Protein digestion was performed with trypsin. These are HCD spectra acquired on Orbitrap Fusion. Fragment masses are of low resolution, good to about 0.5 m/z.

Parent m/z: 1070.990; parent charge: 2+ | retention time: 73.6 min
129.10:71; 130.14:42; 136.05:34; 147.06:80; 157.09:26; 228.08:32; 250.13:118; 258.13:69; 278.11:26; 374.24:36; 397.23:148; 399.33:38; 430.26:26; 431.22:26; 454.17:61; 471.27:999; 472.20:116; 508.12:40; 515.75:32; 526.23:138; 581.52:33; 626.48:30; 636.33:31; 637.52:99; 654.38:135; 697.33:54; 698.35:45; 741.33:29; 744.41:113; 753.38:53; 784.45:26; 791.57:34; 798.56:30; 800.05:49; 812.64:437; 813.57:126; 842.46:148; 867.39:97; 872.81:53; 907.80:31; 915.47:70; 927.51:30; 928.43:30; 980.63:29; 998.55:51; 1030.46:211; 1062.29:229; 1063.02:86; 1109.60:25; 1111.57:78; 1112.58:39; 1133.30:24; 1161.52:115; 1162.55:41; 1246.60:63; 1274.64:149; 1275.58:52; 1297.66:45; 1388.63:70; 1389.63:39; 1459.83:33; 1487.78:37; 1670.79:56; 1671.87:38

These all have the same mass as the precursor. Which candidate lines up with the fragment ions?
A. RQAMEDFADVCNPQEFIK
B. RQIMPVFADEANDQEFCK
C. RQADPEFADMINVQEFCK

RQADPEFADMINVQEFCK (C).

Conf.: very high
Assignments: 147.06 y1, 250.13 y2, 397.23 y3, 454.17 b4-17, 471.27 b4, 472.20 b4 13C, 515.75 b9^2+, 526.23 y4, 636.33 y5-18, 654.38 y5, 697.33 b6, 744.41 b13^2+, 753.38 y6, 867.39 y7, 915.47 b8, 980.63 y8, 1030.46 b9, 1062.29 precursor-18^2+, 1111.57 y9, 1112.58 y9 13C, 1161.52 b10, 1162.55 b10 13C, 1246.60 a11, 1274.64 b11, 1275.58 b11 13C, 1297.66 y11, 1388.63 b12, 1389.63 b12 13C, 1487.78 b13, 1670.79 y14, 1671.87 y14 13C